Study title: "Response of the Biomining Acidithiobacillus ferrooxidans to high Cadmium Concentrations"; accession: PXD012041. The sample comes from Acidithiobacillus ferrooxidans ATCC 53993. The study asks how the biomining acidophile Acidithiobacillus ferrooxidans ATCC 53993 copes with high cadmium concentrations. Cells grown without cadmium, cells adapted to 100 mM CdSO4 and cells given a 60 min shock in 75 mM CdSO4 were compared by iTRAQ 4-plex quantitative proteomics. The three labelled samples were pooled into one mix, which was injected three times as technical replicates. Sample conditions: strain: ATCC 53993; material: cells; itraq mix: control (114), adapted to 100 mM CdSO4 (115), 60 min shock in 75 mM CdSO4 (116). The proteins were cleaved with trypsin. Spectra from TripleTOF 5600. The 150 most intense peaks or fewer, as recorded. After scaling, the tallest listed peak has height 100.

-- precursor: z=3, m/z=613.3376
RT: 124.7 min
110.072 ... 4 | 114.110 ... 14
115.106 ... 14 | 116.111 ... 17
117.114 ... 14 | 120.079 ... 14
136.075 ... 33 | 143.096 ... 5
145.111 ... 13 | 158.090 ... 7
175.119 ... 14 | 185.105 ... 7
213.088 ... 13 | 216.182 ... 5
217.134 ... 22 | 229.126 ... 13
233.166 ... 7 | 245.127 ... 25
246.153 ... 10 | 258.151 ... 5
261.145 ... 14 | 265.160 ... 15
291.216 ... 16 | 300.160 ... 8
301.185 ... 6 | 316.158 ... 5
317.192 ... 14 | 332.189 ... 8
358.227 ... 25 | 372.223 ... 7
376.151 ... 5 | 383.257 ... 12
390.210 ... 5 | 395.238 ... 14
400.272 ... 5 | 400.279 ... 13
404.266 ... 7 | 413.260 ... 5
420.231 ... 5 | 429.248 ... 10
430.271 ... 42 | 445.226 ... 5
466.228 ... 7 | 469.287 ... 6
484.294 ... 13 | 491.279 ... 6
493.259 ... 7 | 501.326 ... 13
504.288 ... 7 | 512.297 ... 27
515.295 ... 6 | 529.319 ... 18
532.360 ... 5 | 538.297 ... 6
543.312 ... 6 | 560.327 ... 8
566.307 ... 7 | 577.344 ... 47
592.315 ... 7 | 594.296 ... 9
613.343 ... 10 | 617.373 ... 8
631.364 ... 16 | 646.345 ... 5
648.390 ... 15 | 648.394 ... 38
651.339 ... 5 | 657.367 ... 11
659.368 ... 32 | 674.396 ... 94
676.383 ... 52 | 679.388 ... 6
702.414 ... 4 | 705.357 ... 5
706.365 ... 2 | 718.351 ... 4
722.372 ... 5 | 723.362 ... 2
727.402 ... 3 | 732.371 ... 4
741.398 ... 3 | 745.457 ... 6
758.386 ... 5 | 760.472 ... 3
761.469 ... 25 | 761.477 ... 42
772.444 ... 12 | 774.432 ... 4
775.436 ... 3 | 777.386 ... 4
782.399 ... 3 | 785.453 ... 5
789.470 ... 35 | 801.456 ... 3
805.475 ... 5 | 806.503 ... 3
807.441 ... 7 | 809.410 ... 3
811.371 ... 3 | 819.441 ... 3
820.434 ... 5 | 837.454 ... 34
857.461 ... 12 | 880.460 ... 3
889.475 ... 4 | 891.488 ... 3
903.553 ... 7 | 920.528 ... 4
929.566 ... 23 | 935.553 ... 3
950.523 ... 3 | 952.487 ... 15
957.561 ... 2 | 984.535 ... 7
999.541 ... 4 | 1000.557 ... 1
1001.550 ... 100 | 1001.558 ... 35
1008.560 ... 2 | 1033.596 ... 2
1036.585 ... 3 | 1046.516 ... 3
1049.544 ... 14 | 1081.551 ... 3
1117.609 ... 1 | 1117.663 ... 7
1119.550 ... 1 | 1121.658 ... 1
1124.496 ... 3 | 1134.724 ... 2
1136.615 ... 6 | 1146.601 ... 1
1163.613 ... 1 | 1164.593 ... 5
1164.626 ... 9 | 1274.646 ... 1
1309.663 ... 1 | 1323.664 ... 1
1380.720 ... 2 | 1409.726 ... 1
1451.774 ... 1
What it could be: {"[iTRAQ4plex]-VREFLPDYPFLAAR": "firm"}
Modified residues: an iTRAQ 4-plex tag on the N-terminus
Molecular formula: C85[13C]3H132N21[15N]O21
Share of listed intensity explained: 64%
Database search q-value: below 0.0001
Source protein: Lon protease (lon-2, B7J6T4)
Position in protein: 110-123
Taxon: Acidithiobacillus ferrooxidans
Measured neutral mass: 1836.991 Da
Order not fixed by the main ion series: V1-R2
Explained peaks: {"114.110": "reporter ion", "115.106": "reporter ion", "116.111": "reporter ion", "117.114": "reporter ion", "120.079": "immonium F", "136.075": "immonium Y", "145.111": "cleaved tag", "158.090": "y1-NH3", "175.119": "y1", "213.088": "internal PD", "216.182": "a1", "217.134": "internal PF-CO", "229.126": "y2-NH3", "245.127": "internal PF", "246.153": "y2", "265.160": "b3^2", "300.160": "y3-NH3", "317.192": "y3", "376.151": "internal PDY", "383.257": "b2-NH3", "395.238": "b5^2", "400.279": "b2", "429.248": "internal PFLA", "430.271": "y4", "501.326": "a3", "512.297": "b3-NH3", "529.319": "b3", "560.327": "y5-NH3", "577.344": "y5", "646.345": "y11-H2O^2", "648.394": "a4", "657.367": "y6-NH3", "659.368": "b4-NH3", "674.396": "y6", "676.383": "b4", "761.477": "a5", "772.444": "b5-NH3", "789.470": "b5", "820.434": "y7-NH3", "837.454": "y7", "952.487": "y8", "984.535": "b7-NH3", "1001.550": "b7", "1049.544": "y9", "1136.615": "a8", "1146.601": "b8-H2O", "1164.626": "b8", "1309.663": "y11"}